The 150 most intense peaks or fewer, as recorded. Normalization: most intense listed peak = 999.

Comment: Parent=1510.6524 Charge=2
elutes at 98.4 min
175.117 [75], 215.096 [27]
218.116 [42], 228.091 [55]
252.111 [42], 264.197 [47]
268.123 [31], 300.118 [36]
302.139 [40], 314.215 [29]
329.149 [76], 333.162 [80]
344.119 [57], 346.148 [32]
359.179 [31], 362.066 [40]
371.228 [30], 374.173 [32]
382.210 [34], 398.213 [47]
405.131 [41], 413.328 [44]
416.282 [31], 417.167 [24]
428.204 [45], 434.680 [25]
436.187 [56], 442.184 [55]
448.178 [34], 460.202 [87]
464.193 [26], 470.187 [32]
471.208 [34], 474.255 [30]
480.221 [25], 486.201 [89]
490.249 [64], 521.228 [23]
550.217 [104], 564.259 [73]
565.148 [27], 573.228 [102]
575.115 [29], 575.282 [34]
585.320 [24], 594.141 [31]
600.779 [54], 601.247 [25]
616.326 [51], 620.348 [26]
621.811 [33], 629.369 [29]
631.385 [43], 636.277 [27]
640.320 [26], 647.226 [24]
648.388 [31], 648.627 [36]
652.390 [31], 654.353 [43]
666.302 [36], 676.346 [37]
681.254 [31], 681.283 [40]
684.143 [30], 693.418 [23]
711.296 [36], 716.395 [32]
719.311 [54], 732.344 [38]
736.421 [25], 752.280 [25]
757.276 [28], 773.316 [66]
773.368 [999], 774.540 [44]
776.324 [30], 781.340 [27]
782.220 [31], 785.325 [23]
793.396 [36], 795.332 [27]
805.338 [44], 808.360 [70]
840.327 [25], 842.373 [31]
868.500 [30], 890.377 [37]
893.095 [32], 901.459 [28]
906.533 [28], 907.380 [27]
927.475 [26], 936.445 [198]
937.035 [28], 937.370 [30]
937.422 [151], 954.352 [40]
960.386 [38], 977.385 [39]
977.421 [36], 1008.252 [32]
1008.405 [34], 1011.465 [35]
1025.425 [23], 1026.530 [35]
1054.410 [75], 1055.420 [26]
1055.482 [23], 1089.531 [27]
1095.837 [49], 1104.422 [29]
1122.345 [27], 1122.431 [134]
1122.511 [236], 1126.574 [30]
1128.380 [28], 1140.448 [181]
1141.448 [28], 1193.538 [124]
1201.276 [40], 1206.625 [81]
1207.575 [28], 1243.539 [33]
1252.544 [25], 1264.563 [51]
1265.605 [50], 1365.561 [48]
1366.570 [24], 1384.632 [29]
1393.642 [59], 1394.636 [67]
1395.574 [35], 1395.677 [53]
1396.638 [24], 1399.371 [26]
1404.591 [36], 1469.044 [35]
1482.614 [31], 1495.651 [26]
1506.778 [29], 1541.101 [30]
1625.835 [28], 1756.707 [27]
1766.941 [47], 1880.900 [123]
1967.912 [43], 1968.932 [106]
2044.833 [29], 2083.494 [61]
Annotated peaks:
y1	175.117
internal PDS	300.118
b3	302.139
b5-H2O	442.184
b5	460.202
y3	490.249
internal PDSYS	550.217
b6-H2O	573.228
y5	773.368
b8-H2O	785.325
y6	936.445
b11-H2O	1122.431
y7	1122.511
b11	1140.448
b11 M+1	1141.448
y8	1193.538
y9	1264.563
b13	1365.561
b13 M+1	1366.570
y10	1393.642
y23-H2O²⁺	1394.636
b16	1756.707
y14	1880.900
y15	1967.912
Best match: DVSGTMPDSYSPQYVEAAWYPWWER (almost certain, 99%)
Molecular formula: C140H186N32O42S | Calculated mass: 3019.3123 Da | Bond coverage: 13 of 24 | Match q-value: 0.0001 | Residues whose order the peaks leave open: D1-S3, G4-T5, M6-Y10, P12-Q13, Y14-V15, P21-W22, W23-E24

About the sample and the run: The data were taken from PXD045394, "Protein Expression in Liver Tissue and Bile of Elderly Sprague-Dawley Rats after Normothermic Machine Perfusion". The specimen is from Rattus norvegicus. Recorded for this sample: strain: Sprague-Dawley; material: liver tissue. Proteins were digested with trypsin. MS used: impact II.